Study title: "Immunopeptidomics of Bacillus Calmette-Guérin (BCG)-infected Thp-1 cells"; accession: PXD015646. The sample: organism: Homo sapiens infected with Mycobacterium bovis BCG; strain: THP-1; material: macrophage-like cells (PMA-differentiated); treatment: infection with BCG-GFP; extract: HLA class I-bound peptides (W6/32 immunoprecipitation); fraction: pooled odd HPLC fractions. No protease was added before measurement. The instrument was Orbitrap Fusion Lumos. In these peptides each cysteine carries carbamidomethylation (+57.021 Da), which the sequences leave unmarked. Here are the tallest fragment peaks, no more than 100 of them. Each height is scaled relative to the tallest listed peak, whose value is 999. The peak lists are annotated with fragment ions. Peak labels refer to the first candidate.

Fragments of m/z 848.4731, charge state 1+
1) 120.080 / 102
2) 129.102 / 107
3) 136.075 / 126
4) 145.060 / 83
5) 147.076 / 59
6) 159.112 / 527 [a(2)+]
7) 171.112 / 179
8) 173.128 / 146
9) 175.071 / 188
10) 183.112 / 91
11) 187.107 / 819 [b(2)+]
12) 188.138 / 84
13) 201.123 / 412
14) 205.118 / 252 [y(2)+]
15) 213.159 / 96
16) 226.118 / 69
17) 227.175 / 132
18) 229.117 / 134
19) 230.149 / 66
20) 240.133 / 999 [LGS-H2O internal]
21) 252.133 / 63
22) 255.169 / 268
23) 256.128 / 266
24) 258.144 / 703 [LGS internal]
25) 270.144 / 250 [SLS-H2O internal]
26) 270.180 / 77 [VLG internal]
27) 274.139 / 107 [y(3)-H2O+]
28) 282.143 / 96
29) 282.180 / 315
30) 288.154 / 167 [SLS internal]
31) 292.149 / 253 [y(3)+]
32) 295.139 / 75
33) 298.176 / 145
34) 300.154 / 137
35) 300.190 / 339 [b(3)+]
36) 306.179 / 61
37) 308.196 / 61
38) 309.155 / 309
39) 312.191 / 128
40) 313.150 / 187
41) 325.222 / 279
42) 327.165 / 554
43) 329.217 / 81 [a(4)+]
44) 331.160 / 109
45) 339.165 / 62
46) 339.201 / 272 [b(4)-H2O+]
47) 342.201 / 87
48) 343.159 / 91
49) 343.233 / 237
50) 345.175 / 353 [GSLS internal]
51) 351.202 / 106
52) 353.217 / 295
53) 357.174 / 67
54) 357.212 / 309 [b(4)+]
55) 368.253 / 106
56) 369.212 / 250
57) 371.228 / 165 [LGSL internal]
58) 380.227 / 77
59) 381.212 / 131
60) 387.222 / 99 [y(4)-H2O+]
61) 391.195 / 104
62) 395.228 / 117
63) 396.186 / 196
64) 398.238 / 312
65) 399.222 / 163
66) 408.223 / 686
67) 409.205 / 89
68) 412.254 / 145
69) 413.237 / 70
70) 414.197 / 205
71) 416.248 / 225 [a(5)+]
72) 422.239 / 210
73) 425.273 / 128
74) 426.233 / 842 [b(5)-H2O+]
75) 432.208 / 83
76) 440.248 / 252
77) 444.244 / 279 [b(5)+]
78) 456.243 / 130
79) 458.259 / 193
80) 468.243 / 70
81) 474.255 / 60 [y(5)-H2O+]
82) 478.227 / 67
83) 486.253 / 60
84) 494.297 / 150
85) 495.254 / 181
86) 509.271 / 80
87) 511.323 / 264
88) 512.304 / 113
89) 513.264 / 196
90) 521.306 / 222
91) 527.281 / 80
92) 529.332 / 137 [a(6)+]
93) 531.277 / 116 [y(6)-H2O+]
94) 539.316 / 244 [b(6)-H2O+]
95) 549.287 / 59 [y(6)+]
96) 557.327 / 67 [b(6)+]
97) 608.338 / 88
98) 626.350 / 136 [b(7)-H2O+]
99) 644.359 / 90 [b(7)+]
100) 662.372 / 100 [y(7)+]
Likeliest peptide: SVLGSLSSV
Estimated probability: 0.95
Mods: none; Formula: C36H65N9O14; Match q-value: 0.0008; Source protein: Nuclear pore complex protein Nup50 (NUP50, Q9UKX7)